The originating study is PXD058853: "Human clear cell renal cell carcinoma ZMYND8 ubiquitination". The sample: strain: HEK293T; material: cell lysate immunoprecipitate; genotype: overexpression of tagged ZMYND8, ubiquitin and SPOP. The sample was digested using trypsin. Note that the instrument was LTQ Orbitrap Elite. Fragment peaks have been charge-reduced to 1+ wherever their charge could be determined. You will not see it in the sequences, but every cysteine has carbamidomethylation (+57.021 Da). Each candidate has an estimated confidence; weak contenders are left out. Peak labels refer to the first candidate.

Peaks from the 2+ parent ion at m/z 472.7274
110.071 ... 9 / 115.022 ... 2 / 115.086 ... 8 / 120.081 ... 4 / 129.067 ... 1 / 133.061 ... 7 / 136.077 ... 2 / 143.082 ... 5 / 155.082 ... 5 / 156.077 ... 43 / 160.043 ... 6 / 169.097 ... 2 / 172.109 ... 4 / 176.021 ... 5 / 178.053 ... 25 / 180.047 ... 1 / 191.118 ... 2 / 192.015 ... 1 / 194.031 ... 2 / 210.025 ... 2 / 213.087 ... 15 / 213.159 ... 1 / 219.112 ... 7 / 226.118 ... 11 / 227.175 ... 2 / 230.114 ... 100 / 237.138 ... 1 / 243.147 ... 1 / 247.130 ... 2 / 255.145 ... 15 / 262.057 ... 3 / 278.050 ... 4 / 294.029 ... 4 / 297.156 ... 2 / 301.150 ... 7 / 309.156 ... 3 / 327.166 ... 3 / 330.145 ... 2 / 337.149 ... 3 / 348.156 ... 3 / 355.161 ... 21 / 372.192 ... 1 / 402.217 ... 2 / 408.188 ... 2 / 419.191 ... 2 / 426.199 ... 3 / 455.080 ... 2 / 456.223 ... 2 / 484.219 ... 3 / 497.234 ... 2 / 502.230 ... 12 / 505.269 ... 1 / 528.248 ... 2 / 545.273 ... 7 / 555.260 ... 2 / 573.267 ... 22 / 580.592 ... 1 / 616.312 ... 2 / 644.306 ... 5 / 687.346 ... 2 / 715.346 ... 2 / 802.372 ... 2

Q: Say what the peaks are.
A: y2+ at 230.114, int(PGAEFA) at 573.267, int(PGAE) at 355.161, y2-NH3+ at 213.087, int(PGAEF) at 502.230, int(APG) at 226.118, a2+ at 115.086, y3+ at 301.150, y1+ at 133.061, b7+ at 644.306, b2+ at 143.082, immonium F at 120.081, int(AEF) at 348.156, b6+ at 497.234, a7+ at 616.312, b4+ at 297.156, int(AEFA) at 419.191, b8+ at 715.346, a8+ at 687.346, y8+ at 802.372, int(AEF-H2O) at 330.145

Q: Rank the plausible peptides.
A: AAPGAEFAPN
Confidence in the match: high, 85%
Other candidates: AAPGEAFAPN - very low, 10%
These differ by one swap of neighbours.

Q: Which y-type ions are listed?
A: y1, y2, y3 and y8.

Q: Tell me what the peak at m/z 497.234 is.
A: mz=497.234; ion=b6+; description=the first 6 residues (AAPGAE), charge 1+